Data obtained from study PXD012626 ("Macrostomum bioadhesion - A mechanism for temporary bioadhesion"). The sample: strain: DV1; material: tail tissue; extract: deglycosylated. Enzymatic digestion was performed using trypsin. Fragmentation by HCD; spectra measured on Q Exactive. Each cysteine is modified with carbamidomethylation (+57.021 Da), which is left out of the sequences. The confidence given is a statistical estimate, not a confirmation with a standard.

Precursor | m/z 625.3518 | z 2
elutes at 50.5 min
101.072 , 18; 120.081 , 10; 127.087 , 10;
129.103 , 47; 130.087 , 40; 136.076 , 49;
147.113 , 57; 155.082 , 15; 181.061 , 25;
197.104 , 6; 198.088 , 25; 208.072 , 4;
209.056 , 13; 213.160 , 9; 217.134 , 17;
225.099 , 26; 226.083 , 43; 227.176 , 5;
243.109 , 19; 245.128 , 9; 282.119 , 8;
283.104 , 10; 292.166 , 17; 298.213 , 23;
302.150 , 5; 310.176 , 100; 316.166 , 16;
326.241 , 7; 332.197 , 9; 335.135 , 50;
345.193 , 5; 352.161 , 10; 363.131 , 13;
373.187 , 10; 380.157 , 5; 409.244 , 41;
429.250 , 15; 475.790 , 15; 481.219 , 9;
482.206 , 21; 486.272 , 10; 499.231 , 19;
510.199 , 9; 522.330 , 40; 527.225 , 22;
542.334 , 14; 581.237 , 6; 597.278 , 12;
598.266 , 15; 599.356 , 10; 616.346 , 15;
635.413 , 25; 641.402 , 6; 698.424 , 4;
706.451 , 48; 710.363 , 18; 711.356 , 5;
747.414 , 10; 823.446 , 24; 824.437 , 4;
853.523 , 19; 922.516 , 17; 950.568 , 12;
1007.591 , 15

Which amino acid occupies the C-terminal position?
Lysine [K].

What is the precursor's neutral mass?
1248.689 Da, which is the difference m/z − 1.00728 multiplied by 2.

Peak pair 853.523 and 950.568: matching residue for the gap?
The gap equals 97.045 and corresponds to proline (P), which has a residue mass of 97.053.

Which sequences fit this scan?
QNGPFAILVYK [0.99]

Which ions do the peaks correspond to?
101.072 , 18 a1; 120.081 , 10 imm(F); 127.087 , 10 internal-GP-CO;
129.103 , 47 y1-H2O; 130.087 , 40 y1-NH3; 136.076 , 49 imm(Y);
147.113 , 57 y1; 155.082 , 15 internal-GP; 181.061 , 25 none;
197.104 , 6 none; 198.088 , 25 none; 208.072 , 4 none;
209.056 , 13 none; 213.160 , 9 internal-LV; 217.134 , 17 internal-PF-CO;
225.099 , 26 b2-H2O; 226.083 , 43 b2-NH3; 227.176 , 5 internal-IL;
243.109 , 19 b2; 245.128 , 9 internal-PF; 282.119 , 8 b3-H2O;
283.104 , 10 b3-NH3; 292.166 , 17 y2-H2O; 298.213 , 23 internal-AIL;
302.150 , 5 internal-GPF; 310.176 , 100 y2; 316.166 , 16 internal-PFA;
326.241 , 7 internal-ILV; 332.197 , 9 internal-FAI; 335.135 , 50 none;
345.193 , 5 none; 352.161 , 10 none; 363.131 , 13 none;
373.187 , 10 internal-GPFA; 380.157 , 5 b4-NH3; 409.244 , 41 y3;
429.250 , 15 internal-PFAI; 475.790 , 15 y8++; 481.219 , 9 none;
482.206 , 21 none; 486.272 , 10 none; 499.231 , 19 none;
510.199 , 9 none; 522.330 , 40 y4; 527.225 , 22 b5-NH3;
542.334 , 14 internal-PFAIL; 581.237 , 6 none; 597.278 , 12 b6-H2O;
598.266 , 15 b6-NH3; 599.356 , 10 none; 616.346 , 15 prec-H2O++;
635.413 , 25 y5; 641.402 , 6 internal-PFAILV; 698.424 , 4 none;
706.451 , 48 y6; 710.363 , 18 b7-H2O; 711.356 , 5 none;
747.414 , 10 none; 823.446 , 24 b8-H2O; 824.437 , 4 b8-NH3;
853.523 , 19 y7; 922.516 , 17 b9-H2O; 950.568 , 12 y8;
1007.591 , 15 y9

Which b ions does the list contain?
b2.